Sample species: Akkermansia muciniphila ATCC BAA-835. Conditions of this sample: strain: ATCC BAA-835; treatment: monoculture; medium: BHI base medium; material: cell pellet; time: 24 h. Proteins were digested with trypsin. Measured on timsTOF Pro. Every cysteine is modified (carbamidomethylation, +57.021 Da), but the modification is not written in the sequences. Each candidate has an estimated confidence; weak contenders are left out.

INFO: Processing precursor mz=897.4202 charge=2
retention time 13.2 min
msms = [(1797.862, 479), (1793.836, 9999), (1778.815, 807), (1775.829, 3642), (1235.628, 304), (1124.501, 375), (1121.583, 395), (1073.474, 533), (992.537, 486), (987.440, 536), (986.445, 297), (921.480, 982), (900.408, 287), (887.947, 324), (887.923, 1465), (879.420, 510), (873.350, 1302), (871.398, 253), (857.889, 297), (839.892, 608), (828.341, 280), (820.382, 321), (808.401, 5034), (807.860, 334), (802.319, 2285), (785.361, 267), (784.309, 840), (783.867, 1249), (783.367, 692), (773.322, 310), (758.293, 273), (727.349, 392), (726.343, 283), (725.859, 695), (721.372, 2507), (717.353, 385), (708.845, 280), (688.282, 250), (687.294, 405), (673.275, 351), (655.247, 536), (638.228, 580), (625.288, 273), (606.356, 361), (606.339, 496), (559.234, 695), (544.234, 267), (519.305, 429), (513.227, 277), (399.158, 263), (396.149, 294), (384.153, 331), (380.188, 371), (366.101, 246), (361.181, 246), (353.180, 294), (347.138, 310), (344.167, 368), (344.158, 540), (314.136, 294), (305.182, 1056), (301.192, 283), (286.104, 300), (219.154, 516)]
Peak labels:
  305.182 y3
  519.305 y5
  559.234 b6
  606.339 y6
  673.275 b7
  717.353 y15-NH3^2+
  721.372 y7
  725.859 y15^2+
  783.367 y16^2+
  783.867 y16^2+ isotope
  784.309 b8-H2O
  802.319 b8
  808.401 y8
  873.350 b9
  921.480 y9
  986.445 b10
  992.537 y10
  1073.474 b11
  1121.583 y11
  1235.628 y12
  1793.836 parent
Possible identities: {"DLDGGTNEALSN[Deamidated]STLSAK": 0.98}
Elemental formula: C72H120N20O33
Theoretical neutral mass: 1792.8327 Da
Intensity explained: 61%
Cleavages seen: 11 of 17
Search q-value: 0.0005
Organism: Akkermansia muciniphila